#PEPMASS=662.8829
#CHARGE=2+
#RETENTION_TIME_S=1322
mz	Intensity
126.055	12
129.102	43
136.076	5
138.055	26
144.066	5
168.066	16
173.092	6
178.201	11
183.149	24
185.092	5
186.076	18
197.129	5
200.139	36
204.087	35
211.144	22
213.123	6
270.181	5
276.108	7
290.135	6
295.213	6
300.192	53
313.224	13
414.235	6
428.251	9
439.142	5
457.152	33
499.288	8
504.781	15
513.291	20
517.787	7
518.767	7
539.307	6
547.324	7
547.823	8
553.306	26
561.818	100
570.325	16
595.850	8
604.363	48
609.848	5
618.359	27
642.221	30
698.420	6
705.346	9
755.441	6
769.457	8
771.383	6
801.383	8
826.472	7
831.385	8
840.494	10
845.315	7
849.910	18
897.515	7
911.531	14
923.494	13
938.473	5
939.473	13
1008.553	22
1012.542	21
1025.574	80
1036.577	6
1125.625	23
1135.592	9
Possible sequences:
1. AKIDAAKAAANPIA, 0.99
Modified residues: none; Chemical formula: C58H101N17O18; Calculated mass: 1323.7510 Da; Source protein: Uncharacterized protein (LOC112296072, A9RP59); Location: 117-130
Interpreted peaks: 183.149 = int PI-CO, 200.139 = b2, 211.144 = int PI, 295.213 = b3-H2O, 300.192 = y3, 313.224 = b3, 414.235 = y4, 428.251 = b4, 499.288 = b5, 504.781 = b11-NH3^2, 513.291 = b11^2, 561.818 = b12^2, 570.325 = b6, 609.848 = b13-NH3^2, 618.359 = b13^2, 698.420 = b7, 755.441 = y8, 769.457 = b8, 826.472 = y9, 840.494 = b9, 897.515 = y10, 911.531 = b10, 1008.553 = b11-NH3, 1012.542 = y11, 1025.574 = b11, 1125.625 = y12

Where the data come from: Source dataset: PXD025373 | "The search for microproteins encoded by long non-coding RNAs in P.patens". The specimen is from Physcomitrium patens. Peptidomic mass spectrometry of the moss Physcomitrella patens was used to validate translation of small open reading frames predicted in long non-coding RNAs. Recorded for this sample: material: gametophore; extract: endogenous peptides. Digestion: none; peptides measured without protease treatment. The mass spectrometer used was Q Exactive HF, with HCD as the fragmentation method.